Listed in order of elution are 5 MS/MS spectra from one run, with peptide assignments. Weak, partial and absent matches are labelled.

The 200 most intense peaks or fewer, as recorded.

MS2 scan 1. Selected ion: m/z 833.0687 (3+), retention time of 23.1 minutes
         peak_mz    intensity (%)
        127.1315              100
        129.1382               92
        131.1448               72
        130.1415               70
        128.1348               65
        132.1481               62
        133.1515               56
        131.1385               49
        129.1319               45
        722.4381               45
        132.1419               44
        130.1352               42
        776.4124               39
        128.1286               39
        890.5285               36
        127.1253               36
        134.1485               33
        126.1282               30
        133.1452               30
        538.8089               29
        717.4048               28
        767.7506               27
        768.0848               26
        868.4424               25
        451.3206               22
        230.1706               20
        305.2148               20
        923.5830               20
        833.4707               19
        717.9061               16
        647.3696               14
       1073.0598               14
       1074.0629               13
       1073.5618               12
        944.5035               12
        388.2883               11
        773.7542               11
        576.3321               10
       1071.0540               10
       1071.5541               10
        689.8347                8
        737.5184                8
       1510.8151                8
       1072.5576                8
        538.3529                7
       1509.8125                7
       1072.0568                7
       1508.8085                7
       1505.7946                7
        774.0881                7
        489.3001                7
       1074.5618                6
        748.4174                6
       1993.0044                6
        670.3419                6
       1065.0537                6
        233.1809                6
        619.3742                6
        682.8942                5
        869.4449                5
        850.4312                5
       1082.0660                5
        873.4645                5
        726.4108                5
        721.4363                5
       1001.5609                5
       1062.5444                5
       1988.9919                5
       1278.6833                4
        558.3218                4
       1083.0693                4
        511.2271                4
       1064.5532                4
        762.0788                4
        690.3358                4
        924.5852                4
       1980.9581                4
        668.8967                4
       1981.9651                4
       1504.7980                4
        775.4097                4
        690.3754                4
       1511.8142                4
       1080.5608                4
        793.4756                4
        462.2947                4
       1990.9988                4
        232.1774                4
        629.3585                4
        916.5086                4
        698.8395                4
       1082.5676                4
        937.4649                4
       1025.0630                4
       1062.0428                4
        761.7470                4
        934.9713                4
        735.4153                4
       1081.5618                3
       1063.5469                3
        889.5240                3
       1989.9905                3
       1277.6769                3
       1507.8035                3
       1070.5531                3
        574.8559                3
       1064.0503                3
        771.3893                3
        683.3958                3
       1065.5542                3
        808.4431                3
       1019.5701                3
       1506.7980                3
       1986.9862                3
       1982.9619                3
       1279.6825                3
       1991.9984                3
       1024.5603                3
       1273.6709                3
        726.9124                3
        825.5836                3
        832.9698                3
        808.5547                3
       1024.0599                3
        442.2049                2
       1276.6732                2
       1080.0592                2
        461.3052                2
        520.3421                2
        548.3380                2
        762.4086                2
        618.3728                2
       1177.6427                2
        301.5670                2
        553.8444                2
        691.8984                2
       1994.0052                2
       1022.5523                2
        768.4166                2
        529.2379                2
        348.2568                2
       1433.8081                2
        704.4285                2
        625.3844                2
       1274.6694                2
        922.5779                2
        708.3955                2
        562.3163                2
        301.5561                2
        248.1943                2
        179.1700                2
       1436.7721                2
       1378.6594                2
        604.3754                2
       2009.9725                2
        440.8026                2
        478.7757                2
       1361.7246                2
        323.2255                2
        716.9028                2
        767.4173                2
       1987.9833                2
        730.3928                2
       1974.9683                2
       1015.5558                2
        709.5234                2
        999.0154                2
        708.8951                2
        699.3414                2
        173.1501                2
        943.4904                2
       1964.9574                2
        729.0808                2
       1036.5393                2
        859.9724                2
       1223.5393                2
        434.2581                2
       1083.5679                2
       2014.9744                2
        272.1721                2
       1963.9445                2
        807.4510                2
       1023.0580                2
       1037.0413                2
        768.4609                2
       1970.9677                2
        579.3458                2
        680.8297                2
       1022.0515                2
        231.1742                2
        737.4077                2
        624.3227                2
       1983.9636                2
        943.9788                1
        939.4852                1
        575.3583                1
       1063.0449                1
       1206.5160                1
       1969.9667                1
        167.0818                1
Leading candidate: not identified

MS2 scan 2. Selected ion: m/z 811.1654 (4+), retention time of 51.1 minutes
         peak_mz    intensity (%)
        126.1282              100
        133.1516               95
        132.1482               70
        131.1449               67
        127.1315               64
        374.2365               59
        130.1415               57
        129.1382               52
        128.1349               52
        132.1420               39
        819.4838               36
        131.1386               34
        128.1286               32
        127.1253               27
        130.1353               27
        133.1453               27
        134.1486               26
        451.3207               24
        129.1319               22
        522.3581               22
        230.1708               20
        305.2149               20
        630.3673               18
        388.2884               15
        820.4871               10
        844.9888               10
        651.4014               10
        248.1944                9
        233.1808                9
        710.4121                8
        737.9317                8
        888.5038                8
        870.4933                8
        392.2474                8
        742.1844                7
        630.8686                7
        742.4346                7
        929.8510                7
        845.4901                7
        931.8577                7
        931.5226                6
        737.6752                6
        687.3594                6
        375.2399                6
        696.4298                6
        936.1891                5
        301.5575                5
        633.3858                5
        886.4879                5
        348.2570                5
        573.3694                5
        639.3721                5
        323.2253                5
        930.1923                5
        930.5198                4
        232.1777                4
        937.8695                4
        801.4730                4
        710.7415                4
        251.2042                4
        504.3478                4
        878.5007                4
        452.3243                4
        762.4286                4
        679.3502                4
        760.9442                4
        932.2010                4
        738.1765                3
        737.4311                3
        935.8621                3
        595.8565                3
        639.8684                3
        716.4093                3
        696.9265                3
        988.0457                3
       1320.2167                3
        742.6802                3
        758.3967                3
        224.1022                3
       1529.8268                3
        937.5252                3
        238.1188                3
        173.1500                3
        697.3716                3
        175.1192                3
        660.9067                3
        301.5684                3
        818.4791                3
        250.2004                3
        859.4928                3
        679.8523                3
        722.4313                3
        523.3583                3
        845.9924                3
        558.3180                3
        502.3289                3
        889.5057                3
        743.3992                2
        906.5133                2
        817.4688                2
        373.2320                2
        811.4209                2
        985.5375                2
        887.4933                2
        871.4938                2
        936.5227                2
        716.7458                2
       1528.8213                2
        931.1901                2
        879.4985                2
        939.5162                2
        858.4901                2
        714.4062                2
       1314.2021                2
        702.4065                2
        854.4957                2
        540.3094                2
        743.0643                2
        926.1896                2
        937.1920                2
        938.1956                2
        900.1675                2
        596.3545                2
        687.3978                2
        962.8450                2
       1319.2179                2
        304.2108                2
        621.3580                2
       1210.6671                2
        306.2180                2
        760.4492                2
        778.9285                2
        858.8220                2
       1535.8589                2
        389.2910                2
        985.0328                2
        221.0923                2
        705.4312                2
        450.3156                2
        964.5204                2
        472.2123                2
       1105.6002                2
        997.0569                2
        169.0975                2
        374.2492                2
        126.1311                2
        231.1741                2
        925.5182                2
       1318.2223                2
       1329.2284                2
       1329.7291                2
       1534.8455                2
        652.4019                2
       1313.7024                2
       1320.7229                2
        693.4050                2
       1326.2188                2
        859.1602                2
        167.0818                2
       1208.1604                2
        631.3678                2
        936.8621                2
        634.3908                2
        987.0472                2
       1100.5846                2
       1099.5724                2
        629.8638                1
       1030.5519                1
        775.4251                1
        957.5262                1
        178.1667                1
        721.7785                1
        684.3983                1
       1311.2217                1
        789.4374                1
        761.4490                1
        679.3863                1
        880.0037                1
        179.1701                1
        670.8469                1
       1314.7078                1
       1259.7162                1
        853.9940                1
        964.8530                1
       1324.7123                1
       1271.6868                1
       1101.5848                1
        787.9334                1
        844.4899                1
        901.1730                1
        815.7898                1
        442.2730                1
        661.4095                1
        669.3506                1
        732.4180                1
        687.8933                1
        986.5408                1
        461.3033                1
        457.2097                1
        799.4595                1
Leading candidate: (+304.21)-S(+79.97)PSEAK(+304.21)S(+79.97)PAEAK(+304.21)S(+79.97)PAEAK(+304.21)
Estimated confidence: 75%
Alternative assignments: (+304.21)-SPS(+79.97)EAK(+304.21)S(+79.97)PAEAK(+304.21)S(+79.97)PAEAK(+304.21) (25%)
Peak identities for the leading candidate: 126.13 (reporter); 133.15 (reporter); 132.15 (reporter); 131.14 (reporter); 127.13 (reporter); 130.14 (reporter); 129.14 (reporter); 128.13 (reporter); 132.14 (reporter); 819.48 (y5); 131.14 (reporter); 128.13 (reporter); 127.13 (reporter); 130.14 (reporter); 133.15 (reporter); 134.15 (reporter); 451.32 (y1); 129.13 (reporter); 522.36 (y2); 305.21 (whole tag); 820.49 (y5 iso1); 844.99 (y11-H3PO4(2+)); 651.40 (y3); 888.50 (y6-H3PO4); 845.49 (y11-H3PO4(2+) iso1); 687.36 (b4-H3PO4); 696.43 (y8-H3PO4(2+)); 633.39 (y3-H2O); 801.47 (y5-H2O); 504.35 (y2-H2O); 452.32 (y1 iso1); 679.35 (b7-H3PO4(2+)); 760.94 (y9-H3PO4(2+)); 595.86 (b6-H3PO4(2+)); 696.93 (y8-H3PO4(2+) iso1); 758.40 (b5-H3PO4); 660.91 (y7-H3PO4(2+)); 679.85 (b7-H3PO4(2+) iso1); 722.43 (y4); 523.36 (y2 iso1); 845.99 (y11-H3PO4(2+) iso2); 558.32 (b3-H3PO4); 889.51 (y6-H3PO4 iso1); 817.47 (internal-PSEAK(+304.21)); 596.35 (b6-H3PO4(2+) iso1); 306.22 (whole tag iso1); 472.21 (b1); 126.13 (reporter); 652.40 (y3 iso1); 634.39 (y3-H2O iso1); 761.45 (y9-H3PO4(2+) iso1); 661.41 (y7-H3PO4(2+) iso1)

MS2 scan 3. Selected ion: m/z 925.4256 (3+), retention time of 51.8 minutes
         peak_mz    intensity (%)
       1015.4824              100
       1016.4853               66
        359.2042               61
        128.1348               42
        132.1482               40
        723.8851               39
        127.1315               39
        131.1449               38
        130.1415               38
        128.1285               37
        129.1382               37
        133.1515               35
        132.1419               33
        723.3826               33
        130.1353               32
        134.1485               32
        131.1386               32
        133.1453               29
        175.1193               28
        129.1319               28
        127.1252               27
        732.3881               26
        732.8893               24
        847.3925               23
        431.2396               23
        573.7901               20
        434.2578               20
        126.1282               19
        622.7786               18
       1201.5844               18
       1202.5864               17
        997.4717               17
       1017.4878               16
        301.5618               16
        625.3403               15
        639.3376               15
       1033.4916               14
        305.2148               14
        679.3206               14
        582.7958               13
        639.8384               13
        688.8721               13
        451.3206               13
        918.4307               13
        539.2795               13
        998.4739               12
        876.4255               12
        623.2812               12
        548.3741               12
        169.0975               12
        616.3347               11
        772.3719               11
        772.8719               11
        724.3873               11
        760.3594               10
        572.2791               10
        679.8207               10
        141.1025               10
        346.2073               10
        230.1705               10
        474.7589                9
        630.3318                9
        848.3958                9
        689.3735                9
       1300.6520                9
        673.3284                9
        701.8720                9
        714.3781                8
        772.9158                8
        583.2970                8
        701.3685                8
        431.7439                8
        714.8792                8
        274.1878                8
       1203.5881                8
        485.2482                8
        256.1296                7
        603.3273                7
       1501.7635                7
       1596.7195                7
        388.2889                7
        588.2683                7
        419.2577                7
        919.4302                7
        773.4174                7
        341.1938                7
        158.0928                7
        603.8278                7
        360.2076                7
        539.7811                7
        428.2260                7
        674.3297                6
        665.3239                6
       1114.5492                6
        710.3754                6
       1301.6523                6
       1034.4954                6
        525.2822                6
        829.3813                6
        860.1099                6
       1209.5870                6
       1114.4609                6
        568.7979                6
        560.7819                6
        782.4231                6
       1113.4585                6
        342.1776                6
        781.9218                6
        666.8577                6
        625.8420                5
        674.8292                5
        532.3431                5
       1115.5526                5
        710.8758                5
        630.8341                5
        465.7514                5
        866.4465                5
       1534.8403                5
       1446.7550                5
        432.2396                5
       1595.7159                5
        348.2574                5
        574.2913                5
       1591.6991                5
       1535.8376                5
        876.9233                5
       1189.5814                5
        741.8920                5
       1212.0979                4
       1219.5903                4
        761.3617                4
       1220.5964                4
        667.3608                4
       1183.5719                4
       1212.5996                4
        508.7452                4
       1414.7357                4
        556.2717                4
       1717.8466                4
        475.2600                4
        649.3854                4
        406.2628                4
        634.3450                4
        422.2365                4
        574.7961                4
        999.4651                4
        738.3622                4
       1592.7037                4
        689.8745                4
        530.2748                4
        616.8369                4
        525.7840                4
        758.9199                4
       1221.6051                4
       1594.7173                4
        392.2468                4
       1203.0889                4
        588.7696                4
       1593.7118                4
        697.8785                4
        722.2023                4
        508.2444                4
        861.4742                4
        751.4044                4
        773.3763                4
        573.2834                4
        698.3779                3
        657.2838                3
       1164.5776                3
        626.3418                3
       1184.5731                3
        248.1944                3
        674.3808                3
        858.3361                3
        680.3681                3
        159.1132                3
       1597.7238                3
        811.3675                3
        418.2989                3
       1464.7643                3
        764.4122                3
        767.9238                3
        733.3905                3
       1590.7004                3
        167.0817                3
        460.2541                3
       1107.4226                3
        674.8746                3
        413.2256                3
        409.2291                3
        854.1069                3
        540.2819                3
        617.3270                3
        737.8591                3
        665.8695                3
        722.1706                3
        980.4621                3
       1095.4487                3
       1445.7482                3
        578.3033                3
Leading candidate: (+304.21)-ETRTS(+79.97)SESIVSVPASSTSGS(+79.97)PSR picked at isotope +1
Estimated confidence: 50%
Alternative assignments: (+304.21)-ETRT(+79.97)SSESIVSVPASSTSGS(+79.97)PSR picked at isotope +1 (15%); (+304.21)-ETRTSS(+79.97)ESIVSVPASSTSGS(+79.97)PSR picked at isotope +1 (5%); another sequence or form (30%)
Peak identities for the leading candidate: 1015.48 (y11-H3PO4); 1016.49 (y11-H3PO4 iso1); 359.20 (y3); 128.13 (reporter); 132.15 (reporter); 127.13 (reporter); 131.14 (reporter); 130.14 (reporter); 128.13 (reporter); 129.14 (reporter); 133.15 (reporter); 132.14 (reporter); 130.14 (reporter); 134.15 (reporter); 131.14 (reporter); 133.15 (reporter); 175.12 (y1); 129.13 (reporter); 127.13 (reporter); 732.39 (b11-H3PO4(2+)); 732.89 (b11-H3PO4(2+) iso1); 847.39 (y9-H3PO4); 431.24 (b5-H3PO4(2+)); 434.26 (b1); 126.13 (reporter); 622.78 (b8-H2O(2+)); 1201.58 (y13-H3PO4); 1202.59 (y13-H3PO4 iso1); 1017.49 (y11-H3PO4 iso2); 639.34 (b9-H3PO4(2+)); 305.21 (whole tag); 679.32 (b9-H2O(2+)); 582.80 (b8-H3PO4(2+)); 639.84 (b9-H3PO4(2+) iso1); 688.87 (b10-H3PO4(2+)); 918.43 (y10-H3PO4); 539.28 (b7-H3PO4(2+)); 623.28 (b8-H2O(2+) iso1); 169.10 (internal-PA); 772.37 (b11-H2O(2+)); 772.87 (b11-H2O(2+) iso1); 760.36 (y8-H3PO4); 572.28 (y6-H3PO4); 679.82 (b9-H2O(2+) iso1); 141.10 (internal-PA-CO); 346.21 (b3(2+)); 474.76 (b6-H3PO4(2+)); 848.40 (y9-H3PO4 iso1); 689.37 (b10-H3PO4(2+) iso1); 1300.65 (y14-H3PO4); 673.33 (y7-H3PO4); 583.30 (b8-H3PO4(2+) iso1); 431.74 (b5-H3PO4(2+) iso1); 1203.59 (y13-H3PO4 iso2); 485.25 (y5-H3PO4); 256.13 (internal-PAS); 588.27 (b7(2+)); 919.43 (y10-H3PO4 iso1); 341.19 (y3-H2O); 158.09 (y1-NH3); 360.21 (y3 iso1); 539.78 (b7-H3PO4(2+) iso1); 428.23 (y4-H3PO4); 674.33 (y7-H3PO4 iso1); 1114.55 (y12-H3PO4); 1301.65 (y14-H3PO4 iso1); 1114.46 (y11 iso1); 782.42 (b12-H3PO4(2+) iso1); 1113.46 (y11); 342.18 (y3-NH3); 781.92 (b12-H3PO4(2+)); 1115.55 (y12-H3PO4 iso1); 761.36 (y8-H3PO4 iso1); 508.75 (y11-H3PO4(2+) iso1); 475.26 (b6-H3PO4(2+) iso1); 406.26 (a1); 738.36 (b10(2+) iso1); 689.87 (b10-H3PO4(2+) iso2); 588.77 (b7(2+) iso1); 508.24 (y11-H3PO4(2+)); 861.47 (b5-H3PO4); 773.38 (b11-H2O(2+) iso2); 573.28 (y6-H3PO4 iso1); 1164.58 (b8-H3PO4); 674.38 (b3-NH3); 858.34 (y8); 733.39 (b11-H3PO4(2+) iso2); 540.28 (b7-H3PO4(2+) iso2); 737.86 (b10(2+)); 1095.45 (y11-H2O)

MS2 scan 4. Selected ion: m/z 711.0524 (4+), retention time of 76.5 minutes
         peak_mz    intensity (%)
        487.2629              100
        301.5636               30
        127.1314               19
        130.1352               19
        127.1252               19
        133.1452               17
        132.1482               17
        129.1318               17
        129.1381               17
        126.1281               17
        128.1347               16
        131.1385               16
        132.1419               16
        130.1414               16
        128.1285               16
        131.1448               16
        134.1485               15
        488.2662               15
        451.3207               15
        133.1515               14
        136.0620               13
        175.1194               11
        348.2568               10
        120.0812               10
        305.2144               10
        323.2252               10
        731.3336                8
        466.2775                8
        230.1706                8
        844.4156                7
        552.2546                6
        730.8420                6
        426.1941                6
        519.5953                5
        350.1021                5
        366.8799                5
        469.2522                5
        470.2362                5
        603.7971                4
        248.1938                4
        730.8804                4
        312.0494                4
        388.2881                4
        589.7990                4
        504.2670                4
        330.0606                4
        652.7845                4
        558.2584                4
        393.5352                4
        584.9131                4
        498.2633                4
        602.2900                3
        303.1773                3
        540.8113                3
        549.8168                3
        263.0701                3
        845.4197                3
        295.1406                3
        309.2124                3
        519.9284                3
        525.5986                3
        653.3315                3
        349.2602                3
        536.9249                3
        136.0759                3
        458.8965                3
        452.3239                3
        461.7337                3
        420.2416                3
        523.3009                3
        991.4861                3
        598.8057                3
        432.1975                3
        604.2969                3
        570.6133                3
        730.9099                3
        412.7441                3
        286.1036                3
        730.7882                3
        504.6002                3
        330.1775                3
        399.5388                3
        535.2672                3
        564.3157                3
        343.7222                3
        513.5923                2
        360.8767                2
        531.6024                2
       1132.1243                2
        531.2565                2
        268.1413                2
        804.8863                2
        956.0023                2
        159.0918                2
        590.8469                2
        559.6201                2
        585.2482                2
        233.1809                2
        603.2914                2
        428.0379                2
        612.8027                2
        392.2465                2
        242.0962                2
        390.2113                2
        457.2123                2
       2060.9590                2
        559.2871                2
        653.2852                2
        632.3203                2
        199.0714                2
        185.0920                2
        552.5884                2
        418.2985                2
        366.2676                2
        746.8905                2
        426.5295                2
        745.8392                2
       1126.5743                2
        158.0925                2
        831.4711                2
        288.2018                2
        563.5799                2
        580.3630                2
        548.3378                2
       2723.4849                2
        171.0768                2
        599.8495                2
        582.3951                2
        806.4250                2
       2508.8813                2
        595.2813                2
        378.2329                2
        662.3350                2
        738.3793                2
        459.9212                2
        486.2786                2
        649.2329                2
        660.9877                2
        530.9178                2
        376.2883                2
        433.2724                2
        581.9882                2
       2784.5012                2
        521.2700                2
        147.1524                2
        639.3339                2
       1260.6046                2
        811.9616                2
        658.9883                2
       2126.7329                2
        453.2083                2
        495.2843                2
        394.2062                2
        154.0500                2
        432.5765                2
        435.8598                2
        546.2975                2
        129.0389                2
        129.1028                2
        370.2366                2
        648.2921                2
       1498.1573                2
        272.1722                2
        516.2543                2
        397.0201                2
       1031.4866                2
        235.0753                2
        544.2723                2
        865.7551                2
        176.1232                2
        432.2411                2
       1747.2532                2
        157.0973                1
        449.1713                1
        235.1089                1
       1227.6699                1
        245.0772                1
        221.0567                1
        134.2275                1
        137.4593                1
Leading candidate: (+304.21)-RRS(+79.97)S(+79.97)S(+79.97)FHVSM(+15.99)DFLEDPSQR
Estimated confidence: 40%
Alternative assignments: (+304.21)-RRS(+79.97)SS(+79.97)FHVS(+79.97)M(+15.99)DFLEDPSQR (25%); (+304.21)-RRS(+79.97)S(+79.97)SFHVS(+79.97)M(+15.99)DFLEDPSQR (25%); (+304.21)-RRSS(+79.97)S(+79.97)FHVS(+79.97)M(+15.99)DFLEDPSQR (5%)
Peak identities for the leading candidate: 487.26 (y4); 127.13 (reporter); 130.14 (reporter); 127.13 (reporter); 133.15 (reporter); 132.15 (reporter); 129.13 (reporter); 129.14 (reporter); 126.13 (reporter); 128.13 (reporter); 131.14 (reporter); 132.14 (reporter); 130.14 (reporter); 128.13 (reporter); 131.14 (reporter); 134.15 (reporter); 488.27 (y4 iso1); 133.15 (reporter); 175.12 (y1); 120.08 (imm. F); 305.21 (whole tag); 731.33 (y6); 844.42 (y7); 350.10 (internal-SM(+15.99)D); 469.25 (y4-H2O); 470.24 (y4-NH3); 652.78 (b7-H3PO4(2+)); 602.29 (y5); 303.18 (y2); 845.42 (y7 iso1); 309.21 (b2(2+)); 991.49 (y8); 343.72 (b3-H3PO4(2+)); 603.29 (y5 iso1); 390.21 (y3); 653.29 (b7-H3PO4(2+) iso1); 745.84 (b9-H3PO4(2+)); 158.09 (y1-NH3); 176.12 (y1 iso1); 449.17 (internal-VSM(+15.99)D)

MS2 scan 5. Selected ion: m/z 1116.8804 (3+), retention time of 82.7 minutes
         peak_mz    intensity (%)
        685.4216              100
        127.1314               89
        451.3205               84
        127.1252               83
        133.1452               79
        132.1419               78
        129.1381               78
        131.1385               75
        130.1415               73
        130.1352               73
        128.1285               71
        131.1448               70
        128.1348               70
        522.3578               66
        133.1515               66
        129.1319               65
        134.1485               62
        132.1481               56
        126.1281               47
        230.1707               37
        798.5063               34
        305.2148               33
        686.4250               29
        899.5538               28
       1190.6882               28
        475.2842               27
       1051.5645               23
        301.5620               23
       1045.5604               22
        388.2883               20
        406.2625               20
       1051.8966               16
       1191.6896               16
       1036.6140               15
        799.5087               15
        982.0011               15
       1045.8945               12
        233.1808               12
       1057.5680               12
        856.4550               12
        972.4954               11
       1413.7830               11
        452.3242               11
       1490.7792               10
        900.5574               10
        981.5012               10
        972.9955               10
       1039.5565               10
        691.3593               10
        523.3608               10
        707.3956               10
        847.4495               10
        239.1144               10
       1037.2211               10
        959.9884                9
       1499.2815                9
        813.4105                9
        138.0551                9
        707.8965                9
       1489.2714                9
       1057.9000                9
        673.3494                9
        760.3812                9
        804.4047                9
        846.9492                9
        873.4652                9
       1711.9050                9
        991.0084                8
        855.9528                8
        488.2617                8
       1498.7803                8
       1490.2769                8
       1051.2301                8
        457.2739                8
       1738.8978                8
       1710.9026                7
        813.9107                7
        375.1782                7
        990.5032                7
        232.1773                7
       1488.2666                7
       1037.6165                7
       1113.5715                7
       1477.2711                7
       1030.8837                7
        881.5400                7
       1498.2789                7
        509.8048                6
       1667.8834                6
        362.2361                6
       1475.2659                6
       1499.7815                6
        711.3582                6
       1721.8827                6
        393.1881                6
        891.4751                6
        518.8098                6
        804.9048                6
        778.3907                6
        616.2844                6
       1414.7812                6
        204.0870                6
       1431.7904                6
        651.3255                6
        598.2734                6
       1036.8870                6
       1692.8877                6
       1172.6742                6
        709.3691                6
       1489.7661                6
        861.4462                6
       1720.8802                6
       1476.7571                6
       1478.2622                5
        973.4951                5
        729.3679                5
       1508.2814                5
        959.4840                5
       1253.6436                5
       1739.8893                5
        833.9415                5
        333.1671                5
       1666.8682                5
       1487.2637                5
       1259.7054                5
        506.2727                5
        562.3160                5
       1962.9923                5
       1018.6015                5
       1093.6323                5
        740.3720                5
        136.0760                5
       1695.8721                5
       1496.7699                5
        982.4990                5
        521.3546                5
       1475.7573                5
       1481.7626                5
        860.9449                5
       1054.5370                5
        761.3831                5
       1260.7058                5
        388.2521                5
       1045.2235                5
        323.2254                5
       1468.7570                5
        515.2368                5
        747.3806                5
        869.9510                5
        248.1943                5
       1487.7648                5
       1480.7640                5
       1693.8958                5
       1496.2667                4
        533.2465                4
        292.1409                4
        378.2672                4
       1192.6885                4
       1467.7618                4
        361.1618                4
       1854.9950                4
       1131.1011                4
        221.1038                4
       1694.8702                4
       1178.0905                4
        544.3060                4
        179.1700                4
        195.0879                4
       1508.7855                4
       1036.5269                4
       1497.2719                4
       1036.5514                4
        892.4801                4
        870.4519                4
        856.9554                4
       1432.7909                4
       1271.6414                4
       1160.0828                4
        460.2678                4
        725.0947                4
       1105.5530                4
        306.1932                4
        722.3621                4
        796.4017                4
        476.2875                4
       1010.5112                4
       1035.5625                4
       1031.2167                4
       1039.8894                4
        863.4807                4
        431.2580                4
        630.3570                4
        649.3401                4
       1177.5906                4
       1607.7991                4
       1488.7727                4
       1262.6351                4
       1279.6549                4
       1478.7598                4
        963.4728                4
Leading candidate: (+304.21)-TSSES(+79.97)IYSRPGSSIPGS(+79.97)PGHTIYAK(+304.21) picked at isotope +1
Estimated confidence: 80%
Alternative assignments: (+304.21)-TS(+79.97)SESIYSRPGSSIPGS(+79.97)PGHTIYAK(+304.21) picked at isotope +1 (5%); another sequence or form (15%)
Peak identities for the leading candidate: 685.42 (y3); 127.13 (reporter); 451.32 (y1); 127.13 (reporter); 133.15 (reporter); 132.14 (reporter); 129.14 (reporter); 131.14 (reporter); 130.14 (reporter); 130.14 (reporter); 128.13 (reporter); 131.14 (reporter); 128.13 (reporter); 522.36 (y2); 133.15 (reporter); 129.13 (reporter); 134.15 (reporter); 132.15 (reporter); 126.13 (reporter); 798.51 (y4); 305.21 (whole tag); 686.43 (y3 iso1); 899.55 (y5); 1190.69 (y8); 475.28 (b2-H2O); 406.26 (b1); 1191.69 (y8 iso1); 1036.61 (y6); 799.51 (y4 iso1); 1413.78 (y11-H3PO4); 452.32 (y1 iso1); 900.56 (y5 iso1); 691.36 (b4-H2O); 523.36 (y2 iso1); 707.40 (y11-H3PO4(2+)); 239.11 (internal-HT); 813.41 (b13-H3PO4(2+)); 707.90 (y11-H3PO4(2+) iso1); 1738.90 (b14-H3PO4); 813.91 (b13-H3PO4(2+) iso1); 1037.62 (y6 iso1); 881.54 (y5-H2O); 509.80 (y6-H2O(2+)); 393.19 (internal-PGHT); 891.48 (b6-H3PO4); 518.81 (y6(2+)); 778.39 (b5-H3PO4); 1414.78 (y11-H3PO4 iso1); 1172.67 (y8-H2O); 709.37 (b4); 1739.89 (b14-H3PO4 iso1); 1259.71 (y9-H3PO4); 506.27 (internal-PGHTI); 562.32 (b3-H2O); 1018.60 (y6-H2O); 1093.63 (y7); 136.08 (imm. Y); 1054.54 (b7-H3PO4); 1260.71 (y9-H3PO4 iso1); 747.38 (y11-H2O(2+)); 869.95 (b14-H3PO4(2+)); 292.14 (internal-PGH); 378.27 (a1); 1192.69 (y8 iso2); 1855.00 (y16-H3PO4); 1131.10 (y19-H3PO4(2+)); 221.10 (internal-HT-H2O); 195.09 (internal-GH); 892.48 (b6-H3PO4 iso1); 870.45 (b14-H3PO4(2+) iso1); 476.29 (b2-H2O iso1); 630.36 (y9-H3PO4(2+)); 649.34 (b9-H3PO4(2+))

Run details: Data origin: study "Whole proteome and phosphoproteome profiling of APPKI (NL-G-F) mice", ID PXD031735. The sample is from Mus musculus. Conditions of this sample: material: brain. Digested with trypsin. The peptide ions were fragmented by HCD; the mass spectrometer was Q Exactive HF.